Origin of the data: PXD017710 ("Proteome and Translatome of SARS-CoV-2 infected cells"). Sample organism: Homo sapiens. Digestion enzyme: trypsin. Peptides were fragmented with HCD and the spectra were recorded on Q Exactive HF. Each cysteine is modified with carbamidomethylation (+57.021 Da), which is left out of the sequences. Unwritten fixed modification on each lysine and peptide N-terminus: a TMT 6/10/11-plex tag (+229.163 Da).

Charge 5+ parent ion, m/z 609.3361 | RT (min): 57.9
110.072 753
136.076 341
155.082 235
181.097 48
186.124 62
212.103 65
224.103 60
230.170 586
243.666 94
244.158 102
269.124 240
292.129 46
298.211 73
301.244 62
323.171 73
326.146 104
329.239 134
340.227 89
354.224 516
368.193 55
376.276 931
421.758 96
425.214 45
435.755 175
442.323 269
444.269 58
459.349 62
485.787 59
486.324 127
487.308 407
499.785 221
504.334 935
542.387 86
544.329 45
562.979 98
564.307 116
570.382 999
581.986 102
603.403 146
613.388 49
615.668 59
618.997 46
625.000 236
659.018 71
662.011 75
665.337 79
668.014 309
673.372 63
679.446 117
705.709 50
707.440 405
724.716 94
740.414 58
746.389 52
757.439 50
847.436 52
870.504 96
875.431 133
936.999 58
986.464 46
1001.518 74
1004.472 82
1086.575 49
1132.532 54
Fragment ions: 376.276 (y1 +K); 504.334 (y2 +Q); 603.403 (y3 +V); 329.239 (b1 +V); 442.323 (b2 +L); 570.382 (b3 +Q); 707.440 (b4 +H); 354.224 (b4^2+); 870.504 (b5 +Y); 435.755 (b5^2+); 499.785 (b6^2+ +Q); 564.307 (b7^2+ +E); 665.337 (b9^2+ +SD); 562.979 (b10^3+ +K); 581.986 (b11^3+ +G); 936.999 (b12^2+ +E); 625.000 (b12^3+); 1001.518 (b13^2+ +E); 668.014 (b13^3+); 705.709 (b14^3+ +L); 1086.575 (b15^2+ +G); 724.716 (b15^3+); 486.324 (y2-H2O); 487.308 (y2-NH3); 244.158 (y2-NH3^2+); 757.439 (y5-NH3); 301.244 (a1); 542.387 (a3); 679.446 (a4); 155.082 (internal GP); 212.103 (internal GPG); 269.124 (internal PGN); 292.129 (internal YQ); 326.146 (internal GPGN); 368.193 (internal PGNV); 544.329 (internal KGE); 673.372 (internal KGEE); 110.072 (Imm-H); 136.076 (Imm-Y); 230.170 (intact tag)
Proposed sequence: VLQHYQESDKGEELGPGNVQK - very high
Chemical formula: C125[13C]12H219N32[15N]3O42 | Mass error: +1.7 ppm | Cleavages seen: 17 of 20 | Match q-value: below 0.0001 | Neutral mass: 3041.644 Da